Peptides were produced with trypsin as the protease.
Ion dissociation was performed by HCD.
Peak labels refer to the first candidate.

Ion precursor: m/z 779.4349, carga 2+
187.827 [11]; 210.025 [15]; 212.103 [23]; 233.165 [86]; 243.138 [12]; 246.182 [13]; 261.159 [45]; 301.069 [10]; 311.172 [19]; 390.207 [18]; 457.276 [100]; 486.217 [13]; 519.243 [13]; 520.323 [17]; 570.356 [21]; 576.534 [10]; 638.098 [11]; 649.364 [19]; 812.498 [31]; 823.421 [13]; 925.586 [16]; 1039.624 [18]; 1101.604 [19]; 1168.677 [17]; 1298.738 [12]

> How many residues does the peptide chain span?
The peptide is 13 residues long.

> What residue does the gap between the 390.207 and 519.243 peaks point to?
Peak-to-peak difference 129.036; matches glutamate (E), residue mass 129.043.

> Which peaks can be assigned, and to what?
m/z 246.182: y2
m/z 457.276: y4
m/z 570.356: y5
m/z 812.498: y7
m/z 925.586: y8
m/z 1039.624: y9
m/z 520.323: y9²⁺
m/z 1168.677: y10
m/z 649.364: y11²⁺
m/z 261.159: b2
m/z 390.207: b3
m/z 519.243: b4
m/z 1101.604: b9
m/z 233.165: a2
m/z 212.103: int. PN
m/z 311.172: int. PNV

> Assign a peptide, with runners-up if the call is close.
#1 FLEENINKLPNVK	firm, 99%

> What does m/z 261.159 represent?
For m/z 261.159, the assignment is b2: the first 2 residues (FL), charge 1+.

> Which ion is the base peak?
The peak at m/z 457.276 is the ion y4, which here means the last 4 residues (PNVK), charge 1+.